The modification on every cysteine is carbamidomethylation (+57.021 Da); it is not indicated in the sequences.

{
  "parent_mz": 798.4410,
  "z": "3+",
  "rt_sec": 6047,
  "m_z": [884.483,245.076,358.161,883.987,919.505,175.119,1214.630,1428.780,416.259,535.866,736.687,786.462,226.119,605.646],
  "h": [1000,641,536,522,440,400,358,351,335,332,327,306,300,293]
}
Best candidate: EDLVVAPAGITLK(gg)EANEILQR
Posterior probability: 90%
Not ruled out: none
Mods: a diglycine remnant of ubiquitin on K13 | Error: +2.1 ppm | Matched intensity: 80% | Bond coverage: 8 of 20 | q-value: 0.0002 | Protein match: Inosine-5'-monophosphate dehydrogenase 2 (IMPDH2, P12268)
Peak identities: 175.119 = y1; 416.259 = y3; 1214.630 = y9; 1428.780 = y11; 883.987 = y15++; 919.505 = y16++; 245.076 = b2; 358.161 = b3; 226.119 = int PAG; 884.483 = y15++ iso1

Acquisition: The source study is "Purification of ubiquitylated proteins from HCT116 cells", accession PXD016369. The sample was prepared from Homo sapiens. Recorded for this sample: strain: HCT116; material: cells; health: colon carcinoma; treatment: untreated; dose: 0 M; time: 0 min; extract: di-Gly peptide enrichment of TUBE-captured ubiquitylated proteins. Proteins were proteolysed with trypsin. Source instrument: Q Exactive.